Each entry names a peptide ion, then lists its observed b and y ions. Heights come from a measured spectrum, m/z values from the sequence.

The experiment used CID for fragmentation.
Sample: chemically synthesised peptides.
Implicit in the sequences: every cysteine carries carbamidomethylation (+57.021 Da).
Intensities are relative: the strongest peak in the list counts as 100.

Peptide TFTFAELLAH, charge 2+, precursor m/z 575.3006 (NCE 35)
(227.114 | 5) y2
(249.123 | 25) b2
(327.184 | 1) y6 2+
(340.198 | 9) y3
(350.171 | 8) b3
(451.243 | 10) y8 2+
(453.282 | 10) y4
(497.239 | 7) b4
(524.777 | 2) y9 2+
(582.325 | 7) y5
(653.362 | 28) y6
(697.319 | 4) b6
(800.430 | 32) y7
(810.403 | 6) b7
(901.478 | 100) y8
(923.487 | 5) b8
(994.524 | 4) b9
(1048.546 | 1) y9

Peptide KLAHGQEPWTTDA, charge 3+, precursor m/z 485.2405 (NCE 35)
(157.115 | 1) b3 2+
(205.082 | 11) y2
(242.186 | 1) b2
(254.156 | 1) b5 2+
(306.130 | 6) y3
(313.223 | 1) b3
(318.185 | 1) b6 2+
(382.706 | 5) b7 2+
(407.177 | 3) y4
(431.233 | 1) b8 2+
(507.304 | 1) b5
(524.272 | 20) b9 2+
(571.249 | 1) y10 2+
(574.796 | 26) b10 2+
(593.257 | 1) y5
(625.320 | 72) b11 2+
(635.362 | 1) b6
(663.310 | 2) y12 2+
(682.833 | 100) b12 2+
(690.309 | 1) y6
(764.405 | 1) b7
(819.352 | 1) y7
(861.458 | 1) b8

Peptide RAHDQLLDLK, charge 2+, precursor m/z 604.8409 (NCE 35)
(228.146 | 1) b2
(260.197 | 29) y2
(301.200 | 1) y5 2+
(361.191 | 5) b6 2+
(365.204 | 2) b3
(365.229 | 2) y6 2+
(375.224 | 8) y3
(475.246 | 31) b8 2+
(480.231 | 37) b4
(488.308 | 4) y4
(491.272 | 2) y8 2+
(526.790 | 7) y9 2+
(531.788 | 15) b9 2+
(608.290 | 1) b5
(721.374 | 5) b6
(729.451 | 20) y6
(834.458 | 17) b7
(844.477 | 1) y7
(949.485 | 100) b8
(981.536 | 7) y8
(1052.573 | 3) y9
(1062.569 | 17) b9

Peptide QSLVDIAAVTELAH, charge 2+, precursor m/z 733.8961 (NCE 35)
(216.098 | 2) b2
(227.114 | 2) y2
(329.182 | 10) b3
(340.198 | 5) y3
(406.219 | 1) y8 2+
(428.250 | 9) b4
(469.241 | 18) y4
(520.275 | 1) y10 2+
(543.277 | 6) b5
(570.288 | 59) y5
(626.351 | 1) y12 2+
(656.361 | 11) b6
(669.357 | 35) y6
(727.398 | 1) b7
(740.394 | 28) y7
(798.436 | 8) b8
(811.431 | 100) y8
(897.504 | 12) b9
(924.515 | 30) y9
(998.552 | 7) b10
(1039.542 | 69) y10
(1127.594 | 3) b11
(1138.610 | 26) y11
(1240.678 | 2) b12
(1251.694 | 9) y12
(1311.715 | 6) b13
(1338.726 | 1) y13

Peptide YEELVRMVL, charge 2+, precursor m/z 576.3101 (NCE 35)
(231.170 | 5) y2
(293.113 | 15) b2
(309.194 | 1) y5 2+
(362.211 | 2) y3
(395.708 | 2) b6 2+
(422.156 | 8) b3
(430.257 | 1) y7 2+
(461.229 | 17) b7 2+
(494.778 | 1) y8 2+
(510.763 | 100) b8 2+
(518.312 | 19) y4
(535.240 | 9) b4
(617.380 | 13) y5
(634.308 | 8) b5
(730.464 | 9) y6
(790.409 | 8) b6
(859.507 | 22) y7
(921.450 | 19) b7
(988.550 | 1) y8
(1020.518 | 12) b8

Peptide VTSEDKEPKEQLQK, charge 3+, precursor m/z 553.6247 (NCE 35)
(201.123 | 4) b2
(275.171 | 1) y2
(288.155 | 1) b3
(323.182 | 1) y5 2+
(387.229 | 1) y6 2+
(388.255 | 1) y3
(395.185 | 1) b7 2+
(417.198 | 1) b4
(435.756 | 38) y7 2+
(500.277 | 1) y8 2+
(507.759 | 1) b9 2+
(516.314 | 1) y4
(532.225 | 5) b5
(564.325 | 9) y9 2+
(572.280 | 1) b10 2+
(621.838 | 6) y10 2+
(636.309 | 1) b11 2+
(645.357 | 4) y5
(660.320 | 1) b6
(686.359 | 6) y11 2+
(692.851 | 1) b12 2+
(729.875 | 100) y12 2+
(756.881 | 4) b13 2+
(773.452 | 1) y6
(780.399 | 35) y13 2+
(789.362 | 13) b7
(870.504 | 4) y7
(886.415 | 1) b8
(999.547 | 1) y8
(1014.510 | 1) b9
(1127.642 | 1) y9
(1143.553 | 1) b10
(1242.669 | 1) y10
(1384.695 | 1) b12

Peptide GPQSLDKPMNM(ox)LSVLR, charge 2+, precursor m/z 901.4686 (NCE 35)
(283.140 | 1) b3
(288.203 | 1) y2
(370.172 | 3) b4
(387.271 | 2) y3
(412.219 | 1) b8 2+
(474.303 | 4) y4
(483.256 | 7) b5
(490.257 | 1) y8 2+
(538.783 | 2) y9 2+
(587.388 | 5) y5
(598.283 | 23) b6
(602.831 | 4) y10 2+
(608.278 | 1) b11 2+
(660.344 | 2) y11 2+
(664.820 | 1) b12 2+
(708.336 | 4) b13 2+
(716.886 | 2) y12 2+
(726.378 | 16) b7
(734.423 | 3) y6
(760.402 | 14) y13 2+
(814.413 | 2) b15 2+
(823.431 | 2) b8
(824.431 | 4) y14 2+
(848.466 | 7) y7
(872.958 | 7) y15 2+
(954.471 | 4) b9
(979.506 | 3) y8
(1068.514 | 2) b10
(1076.559 | 100) y9
(1204.654 | 44) y10
(1215.550 | 1) b11
(1319.681 | 22) y11
(1328.634 | 3) b12
(1415.666 | 2) b13
(1432.765 | 3) y12
(1514.734 | 2) b14
(1519.797 | 5) y13
(1627.818 | 4) b15
(1647.856 | 1) y14
(1744.908 | 1) y15

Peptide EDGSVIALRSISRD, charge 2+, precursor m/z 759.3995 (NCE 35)
(245.077 | 1) b2
(290.146 | 1) y2
(302.098 | 1) b3
(377.178 | 1) y3
(389.130 | 1) b4
(423.743 | 1) y7 2+
(459.262 | 1) y8 2+
(471.256 | 1) b9 2+
(488.199 | 1) b5
(490.262 | 1) y4
(515.804 | 1) y9 2+
(565.338 | 1) y10 2+
(571.314 | 5) b11 2+
(577.294 | 3) y5
(601.283 | 1) b6
(608.854 | 2) y11 2+
(637.365 | 100) y12 2+
(672.320 | 1) b7
(692.881 | 22) b13 2+
(694.878 | 12) y13 2+
(733.395 | 1) y6
(785.404 | 1) b8
(846.479 | 1) y7
(917.516 | 1) y8
(941.505 | 1) b9
(1028.537 | 1) b10
(1030.600 | 1) y9
(1129.669 | 1) y10
(1141.621 | 1) b11
(1216.701 | 1) y11
(1228.653 | 1) b12
(1273.722 | 1) y12
(1384.754 | 1) b13